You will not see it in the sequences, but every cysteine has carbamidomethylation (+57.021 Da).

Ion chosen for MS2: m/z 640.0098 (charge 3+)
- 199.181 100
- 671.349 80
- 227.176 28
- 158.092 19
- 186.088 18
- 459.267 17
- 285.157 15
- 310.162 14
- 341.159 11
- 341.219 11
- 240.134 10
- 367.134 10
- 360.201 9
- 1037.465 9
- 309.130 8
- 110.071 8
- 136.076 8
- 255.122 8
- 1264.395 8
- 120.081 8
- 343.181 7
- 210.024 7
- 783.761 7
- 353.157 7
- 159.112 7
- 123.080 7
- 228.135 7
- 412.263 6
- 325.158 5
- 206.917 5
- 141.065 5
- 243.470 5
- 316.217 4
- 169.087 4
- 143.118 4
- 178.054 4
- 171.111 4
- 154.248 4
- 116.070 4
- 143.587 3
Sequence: LINAVGSIINHDPDVQGR [strong]
Monoisotopic mass: 1917.0068 Da | Bond coverage: 7 of 17 | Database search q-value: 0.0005
Assignments:
- 199.181 100 a2
- 671.349 80 y6
- 227.176 28 b2
- 158.092 19 y1-NH3
- 186.088 18 int. NA
- 459.267 17 y4
- 285.157 15 int. NAV
- 310.162 14 none
- 341.159 11 none
- 341.219 11 b3
- 240.134 10 none
- 367.134 10 none
- 360.201 9 y3
- 1037.465 9 y9
- 309.130 8 none
- 110.071 8 imm H
- 136.076 8 none
- 255.122 8 none
- 1264.395 8 none
- 120.081 8 none
- 343.181 7 none
- 210.024 7 none
- 783.761 7 none
- 353.157 7 none
- 159.112 7 none
- 123.080 7 none
- 228.135 7 int. IN
- 412.263 6 b4
- 325.158 5 none
- 206.917 5 none
- 141.065 5 none
- 243.470 5 none
- 316.217 4 none
- 169.087 4 none
- 143.118 4 int. AV-CO
- 178.054 4 none
- 171.111 4 int. AV
- 154.248 4 none
- 116.070 4 none
- 143.587 3 none

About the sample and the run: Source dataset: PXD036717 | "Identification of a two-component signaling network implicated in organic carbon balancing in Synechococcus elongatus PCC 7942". The specimen is from Synechococcus elongatus PCC 7942 = FACHB-805. Sample details: strain: PCC 7942; material: cells; genotype: sucrose export strain (CscB-SPS); extract: streptavidin-enriched biotinylated proteins; comparison: NblS-APEX2 bait versus parent strain without fusion. enzyme=trypsin. Acquired on Q Exactive. Fragment peaks have been charge-reduced to 1+ wherever their charge could be determined.